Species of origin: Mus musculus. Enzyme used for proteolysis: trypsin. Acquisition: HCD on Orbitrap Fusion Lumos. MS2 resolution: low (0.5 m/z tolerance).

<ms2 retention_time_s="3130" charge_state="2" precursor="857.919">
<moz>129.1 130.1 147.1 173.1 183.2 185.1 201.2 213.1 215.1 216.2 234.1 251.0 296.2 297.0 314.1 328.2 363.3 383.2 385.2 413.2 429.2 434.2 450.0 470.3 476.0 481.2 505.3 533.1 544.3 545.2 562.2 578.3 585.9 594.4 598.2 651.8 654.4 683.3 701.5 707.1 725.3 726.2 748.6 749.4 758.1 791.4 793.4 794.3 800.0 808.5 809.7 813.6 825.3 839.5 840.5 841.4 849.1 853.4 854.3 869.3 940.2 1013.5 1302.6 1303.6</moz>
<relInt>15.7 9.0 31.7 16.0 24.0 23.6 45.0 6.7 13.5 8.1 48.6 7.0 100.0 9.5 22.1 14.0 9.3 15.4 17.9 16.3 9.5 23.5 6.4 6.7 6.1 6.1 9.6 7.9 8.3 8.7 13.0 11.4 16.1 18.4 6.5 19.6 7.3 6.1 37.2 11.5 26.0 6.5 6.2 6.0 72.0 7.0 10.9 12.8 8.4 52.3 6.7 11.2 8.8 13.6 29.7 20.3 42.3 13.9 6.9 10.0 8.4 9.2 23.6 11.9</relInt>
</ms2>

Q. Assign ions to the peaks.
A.
y1 147.1
y2 234.1
y3 363.3
y4 434.2
y5 562.2
y6 725.3
y7 853.4
y8 1013.5
y10++ 594.4
y11 1302.6
y11++ 651.8
y12++ 701.5
y13++ 758.1
y14++ 808.5
b2 201.2
b3 314.1
b4 413.2
y1-H2O 129.1
y5-H2O 544.3
y5-NH3 545.2
b2-H2O 183.2
b3-H2O 296.2
b6-NH3 598.2
a2 173.1
a4 385.2
p-H2O++ 849.1
y6 isotope 726.2
y7 isotope 854.3
y11 isotope 1303.6

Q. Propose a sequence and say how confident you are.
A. VTLVDSSC[+57.0215]KYQAESK
Confidence: very strong
Could also be: n/a

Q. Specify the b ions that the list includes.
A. b2, b3 and b4.

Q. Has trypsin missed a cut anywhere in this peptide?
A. Missed cleavage count: 1; located after K9.

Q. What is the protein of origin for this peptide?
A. Melanoma-associated antigen B4 (Mageb4, A2A9R3), residues 338 to 352.

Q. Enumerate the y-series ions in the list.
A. y1, y2, y3, y4, y5, y6, y7, y8, y10, y11, y12, y13 and y14.